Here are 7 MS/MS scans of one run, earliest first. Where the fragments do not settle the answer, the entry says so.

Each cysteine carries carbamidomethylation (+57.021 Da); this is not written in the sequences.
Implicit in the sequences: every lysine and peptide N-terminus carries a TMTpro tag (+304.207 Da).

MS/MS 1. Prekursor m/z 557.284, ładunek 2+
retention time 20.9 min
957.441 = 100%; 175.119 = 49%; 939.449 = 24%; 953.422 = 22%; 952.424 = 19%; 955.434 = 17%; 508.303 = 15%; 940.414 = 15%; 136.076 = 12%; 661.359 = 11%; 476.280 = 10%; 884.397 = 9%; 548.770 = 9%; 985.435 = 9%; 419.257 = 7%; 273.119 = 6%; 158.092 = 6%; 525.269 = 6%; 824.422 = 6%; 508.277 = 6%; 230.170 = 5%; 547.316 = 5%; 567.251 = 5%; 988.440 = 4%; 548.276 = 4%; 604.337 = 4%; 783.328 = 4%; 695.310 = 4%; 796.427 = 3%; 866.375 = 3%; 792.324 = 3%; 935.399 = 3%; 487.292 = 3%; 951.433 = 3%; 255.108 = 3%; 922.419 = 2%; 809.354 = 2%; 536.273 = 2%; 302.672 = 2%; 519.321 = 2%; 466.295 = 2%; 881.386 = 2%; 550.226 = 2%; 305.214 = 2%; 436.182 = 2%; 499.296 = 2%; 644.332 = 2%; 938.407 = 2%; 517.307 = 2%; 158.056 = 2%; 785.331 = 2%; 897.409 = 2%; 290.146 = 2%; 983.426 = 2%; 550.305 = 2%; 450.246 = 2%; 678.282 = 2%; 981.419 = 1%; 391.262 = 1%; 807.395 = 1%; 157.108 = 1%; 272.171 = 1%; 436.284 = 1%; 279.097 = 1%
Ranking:
* NQGGYDR	99%
Modifications: only the fixed ones
Matched intensity: 37%
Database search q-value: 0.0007
Organism: Homo sapiens
Peak assignments:
136.08,imm. Y
157.11,y1-H2O
158.09,y1-NH3
175.12,y1
273.12,y2-NH3
290.15,y2
305.21,tag ion
391.26,a1
419.26,b1
436.18,y3-NH3
519.32,a2
547.32,b2
548.28,prec-H2O++
548.77,prec-NH3++
550.23,y5-NH3
567.25,y5
604.34,b3
644.33,b4-NH3
661.36,b4
678.28,y6-NH3
695.31,y6
796.43,a5
807.40,b5-NH3
824.42,b5
922.42,b6-NH3
939.45,b6

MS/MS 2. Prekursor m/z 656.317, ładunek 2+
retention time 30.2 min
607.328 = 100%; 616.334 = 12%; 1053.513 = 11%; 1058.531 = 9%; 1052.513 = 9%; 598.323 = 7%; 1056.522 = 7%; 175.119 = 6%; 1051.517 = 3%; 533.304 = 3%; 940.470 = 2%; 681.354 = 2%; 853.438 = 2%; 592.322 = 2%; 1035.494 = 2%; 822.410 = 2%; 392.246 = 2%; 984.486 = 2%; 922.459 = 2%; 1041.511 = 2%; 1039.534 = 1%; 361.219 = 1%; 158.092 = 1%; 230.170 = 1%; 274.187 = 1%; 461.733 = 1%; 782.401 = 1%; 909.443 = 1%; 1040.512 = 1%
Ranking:
* SYGS[+79.9663]TASVR	98%
Modifications: phosphorylation on S4
Matched intensity: 64%
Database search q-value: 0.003
Organism: Homo sapiens
Peak assignments:
158.09,y1-NH3
175.12,y1
274.19,y2
361.22,y3
392.25,b1
533.30,y5
607.33,prec-H3PO4++
681.35,b4-H3PO4
782.40,b5-H3PO4
822.41,y8-H3PO4
853.44,b6-H3PO4
940.47,b7-H3PO4
1039.53,b8-H3PO4

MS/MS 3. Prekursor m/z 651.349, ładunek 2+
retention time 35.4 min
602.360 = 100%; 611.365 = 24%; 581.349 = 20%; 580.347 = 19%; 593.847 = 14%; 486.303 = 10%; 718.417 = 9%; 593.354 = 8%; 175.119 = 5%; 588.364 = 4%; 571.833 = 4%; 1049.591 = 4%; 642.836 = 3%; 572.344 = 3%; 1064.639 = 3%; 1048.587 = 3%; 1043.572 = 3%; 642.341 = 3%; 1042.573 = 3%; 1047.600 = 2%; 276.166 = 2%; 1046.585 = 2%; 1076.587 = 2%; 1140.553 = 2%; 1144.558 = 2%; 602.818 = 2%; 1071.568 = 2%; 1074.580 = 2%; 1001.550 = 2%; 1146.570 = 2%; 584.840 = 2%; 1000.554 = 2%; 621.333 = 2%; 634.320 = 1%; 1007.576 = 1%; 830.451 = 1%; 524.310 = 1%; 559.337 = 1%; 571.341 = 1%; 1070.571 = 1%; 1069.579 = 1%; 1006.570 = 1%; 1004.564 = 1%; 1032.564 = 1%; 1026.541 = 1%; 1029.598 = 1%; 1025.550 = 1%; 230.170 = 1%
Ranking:
* SRTS[+79.9663]PITR	60%
* S[+79.9663]RTSPITR	25%
* SRT[+79.9663]SPITR	5%
Same sequence; the site is what is uncertain.
Organism: Homo sapiens
Peak assignments (best match):
175.12,y1
276.17,y2
486.30,y4
602.36,prec-H3PO4++
642.34,prec-H2O++
642.84,prec-NH3++
718.42,b4-H3PO4
1026.54,b6
1029.60,b7-H3PO4

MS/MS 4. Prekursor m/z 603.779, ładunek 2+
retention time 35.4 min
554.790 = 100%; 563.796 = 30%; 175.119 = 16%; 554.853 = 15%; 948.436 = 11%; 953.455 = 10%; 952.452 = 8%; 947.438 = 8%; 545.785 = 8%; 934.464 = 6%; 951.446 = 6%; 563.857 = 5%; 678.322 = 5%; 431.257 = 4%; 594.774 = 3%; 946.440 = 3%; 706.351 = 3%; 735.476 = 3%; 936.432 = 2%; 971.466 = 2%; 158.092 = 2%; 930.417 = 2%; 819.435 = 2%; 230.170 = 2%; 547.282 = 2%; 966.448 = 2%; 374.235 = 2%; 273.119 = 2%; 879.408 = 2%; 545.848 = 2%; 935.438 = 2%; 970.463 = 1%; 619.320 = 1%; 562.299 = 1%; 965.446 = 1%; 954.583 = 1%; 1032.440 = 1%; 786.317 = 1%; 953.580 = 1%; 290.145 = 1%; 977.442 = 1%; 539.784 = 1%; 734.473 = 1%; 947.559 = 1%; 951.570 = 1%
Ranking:
* GS[+79.9663]MGSLDR	99%
Modifications: phosphorylation on S2
Matched intensity: 53%
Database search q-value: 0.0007
Organism: Homo sapiens
Peak assignments:
158.09,y1-NH3
175.12,y1
273.12,y2-NH3
290.15,y2
431.26,b2-H3PO4
547.28,y5
554.79,prec-H3PO4++
562.30,b3-H3PO4
594.77,prec-H2O++
619.32,b4-H3PO4
678.32,y6
706.35,b5-H3PO4
786.32,b5-H2O
819.44,b6-H3PO4
934.46,b7-H3PO4
1032.44,b7

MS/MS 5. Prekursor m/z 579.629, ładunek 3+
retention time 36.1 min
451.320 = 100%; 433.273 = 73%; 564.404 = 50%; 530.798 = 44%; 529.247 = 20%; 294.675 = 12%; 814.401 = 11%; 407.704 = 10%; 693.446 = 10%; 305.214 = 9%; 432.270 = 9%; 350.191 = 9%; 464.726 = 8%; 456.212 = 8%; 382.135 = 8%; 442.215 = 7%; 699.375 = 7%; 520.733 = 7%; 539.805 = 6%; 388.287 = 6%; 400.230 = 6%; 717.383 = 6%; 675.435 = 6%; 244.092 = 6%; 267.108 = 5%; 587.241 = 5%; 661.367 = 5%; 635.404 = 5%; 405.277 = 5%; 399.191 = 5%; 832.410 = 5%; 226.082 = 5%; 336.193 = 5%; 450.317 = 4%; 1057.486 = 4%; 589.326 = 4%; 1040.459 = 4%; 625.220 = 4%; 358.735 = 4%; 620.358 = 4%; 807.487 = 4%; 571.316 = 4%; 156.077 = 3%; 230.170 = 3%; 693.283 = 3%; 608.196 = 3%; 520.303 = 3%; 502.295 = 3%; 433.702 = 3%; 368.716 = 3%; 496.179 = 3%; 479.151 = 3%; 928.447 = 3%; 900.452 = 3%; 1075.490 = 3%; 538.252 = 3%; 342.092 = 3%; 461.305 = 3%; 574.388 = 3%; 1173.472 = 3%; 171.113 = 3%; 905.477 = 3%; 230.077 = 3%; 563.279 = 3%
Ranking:
* QSS[+79.9663]QDNELK	95%
Modifications: phosphorylation on S3
Matched intensity: 50%
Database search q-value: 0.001
Organism: Homo sapiens
Peak assignments:
230.08,internal-DN
244.09,internal-QD
305.21,tag ion
405.28,a1
433.27,b1
451.32,y1
502.30,b2-H2O
520.30,b2
564.40,y2
589.33,b3-H3PO4
675.44,y3-H2O
693.45,y3
717.38,b4-H3PO4
807.49,y4
832.41,b5-H3PO4
1075.49,b7-H3PO4
1173.47,b7

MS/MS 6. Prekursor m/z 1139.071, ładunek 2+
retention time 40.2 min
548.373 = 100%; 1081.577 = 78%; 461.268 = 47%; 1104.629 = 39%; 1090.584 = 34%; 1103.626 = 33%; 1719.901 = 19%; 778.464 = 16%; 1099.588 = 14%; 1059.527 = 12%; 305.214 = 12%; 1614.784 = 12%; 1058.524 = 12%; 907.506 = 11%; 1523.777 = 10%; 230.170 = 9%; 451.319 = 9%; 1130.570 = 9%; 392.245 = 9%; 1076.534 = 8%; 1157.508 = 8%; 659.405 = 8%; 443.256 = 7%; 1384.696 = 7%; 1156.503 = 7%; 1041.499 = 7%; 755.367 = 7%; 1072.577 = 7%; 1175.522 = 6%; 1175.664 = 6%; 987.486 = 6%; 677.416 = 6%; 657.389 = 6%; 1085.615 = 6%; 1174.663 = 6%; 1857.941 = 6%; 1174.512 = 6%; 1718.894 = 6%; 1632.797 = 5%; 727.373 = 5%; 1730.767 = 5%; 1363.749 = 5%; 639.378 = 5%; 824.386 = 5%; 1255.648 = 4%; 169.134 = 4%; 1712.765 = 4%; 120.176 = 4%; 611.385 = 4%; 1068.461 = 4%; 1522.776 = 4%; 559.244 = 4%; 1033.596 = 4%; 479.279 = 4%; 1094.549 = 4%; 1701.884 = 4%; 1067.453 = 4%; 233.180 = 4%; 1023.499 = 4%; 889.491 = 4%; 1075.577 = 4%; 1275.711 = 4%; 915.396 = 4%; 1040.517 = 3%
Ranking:
* SS[+79.9663]PVCSTAPVETEPK	99%
Modifications: phosphorylation on S2
Matched intensity: 53%
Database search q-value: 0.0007
Organism: Homo sapiens
Peak assignments:
305.21,tag ion
392.25,b1
451.32,y1
461.27,b2-H3PO4
548.37,y2
559.24,b2
657.39,b4-H3PO4
659.41,y3-H2O
677.42,y3
727.37,a4
755.37,b4
778.46,y4
889.49,y5-H2O
907.51,y5
915.40,b5
1076.53,b8-H3PO4
1085.62,y7-H2O
1103.63,y7
1104.63,y7 13C
1156.50,b8-H2O
1157.51,b8-H2O 13C
1174.51,b8
1174.66,y8
1175.52,b8 13C
1175.66,y8 13C
1275.71,y9
1522.78,y11
1718.89,y13

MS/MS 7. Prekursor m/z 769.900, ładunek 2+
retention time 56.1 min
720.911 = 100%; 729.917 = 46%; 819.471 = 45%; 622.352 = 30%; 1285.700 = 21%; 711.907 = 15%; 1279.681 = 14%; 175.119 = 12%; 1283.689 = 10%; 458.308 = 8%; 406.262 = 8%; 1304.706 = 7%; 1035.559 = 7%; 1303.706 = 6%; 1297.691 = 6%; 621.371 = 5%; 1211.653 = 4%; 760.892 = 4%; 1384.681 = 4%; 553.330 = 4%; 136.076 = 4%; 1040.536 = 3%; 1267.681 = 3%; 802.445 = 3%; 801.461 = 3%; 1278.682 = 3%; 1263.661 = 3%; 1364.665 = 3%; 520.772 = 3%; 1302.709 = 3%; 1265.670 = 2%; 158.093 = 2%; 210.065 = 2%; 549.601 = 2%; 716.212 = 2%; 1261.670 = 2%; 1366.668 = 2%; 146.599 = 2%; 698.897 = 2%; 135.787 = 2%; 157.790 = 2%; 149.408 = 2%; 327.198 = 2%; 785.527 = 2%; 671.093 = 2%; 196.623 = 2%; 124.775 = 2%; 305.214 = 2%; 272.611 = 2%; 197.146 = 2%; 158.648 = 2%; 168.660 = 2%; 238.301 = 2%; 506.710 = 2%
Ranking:
* TFS[+79.9663]PTYGLLR	99%
Modifications: phosphorylation on S3
Matched intensity: 55%
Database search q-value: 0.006
Organism: Homo sapiens
Peak assignments:
136.08,imm. Y
158.09,y1-NH3
175.12,y1
305.21,tag ion
406.26,b1
458.31,y4
553.33,b2
621.37,y5
622.35,b3-H3PO4
720.91,prec-H3PO4++
760.89,prec-H2O++
801.46,y7-H2O
802.45,y7-NH3
819.47,y7
1035.56,y9-H3PO4
1040.54,b7-H3PO4

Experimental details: The sample derives from Homo sapiens. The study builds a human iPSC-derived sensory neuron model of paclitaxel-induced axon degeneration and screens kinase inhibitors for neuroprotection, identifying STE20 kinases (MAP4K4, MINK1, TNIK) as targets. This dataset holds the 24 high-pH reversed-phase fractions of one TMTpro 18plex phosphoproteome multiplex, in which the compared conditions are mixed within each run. Recorded for this sample: run type: fraction series; extract: Fe-NTA phosphopeptide enrichment; fraction: 11. Proteolysis: trypsin. Acquisition details: instrument Orbitrap Ascend, fragmentation HCD.